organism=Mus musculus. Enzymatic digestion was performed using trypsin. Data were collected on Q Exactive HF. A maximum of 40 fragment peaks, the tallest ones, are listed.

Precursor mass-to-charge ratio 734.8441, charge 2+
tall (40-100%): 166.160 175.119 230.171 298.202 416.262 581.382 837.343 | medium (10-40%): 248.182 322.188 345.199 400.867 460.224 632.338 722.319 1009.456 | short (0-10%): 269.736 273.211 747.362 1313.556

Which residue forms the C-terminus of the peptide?
R (arginine).

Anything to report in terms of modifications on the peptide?
Reportable modification: yes; a TMT 6/10/11-plex tag on the N-terminus.

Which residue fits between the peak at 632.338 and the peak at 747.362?
Subtraction gives 115.024, which matches the residue mass of aspartate (D) (115.027).

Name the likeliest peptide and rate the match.
[TMT6plex]-DDFDDTDQLR
Reliability: high, 99%

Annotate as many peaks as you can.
{"cleaved tag": 230.171, "y1": 175.119, "y3": 416.262, "b5": 837.343, "b2": 460.224, "y5": 632.338, "y8": 1009.456, "b4": 722.319, "b1": 345.199, "y6": 747.362}

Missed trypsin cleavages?
Count: 0.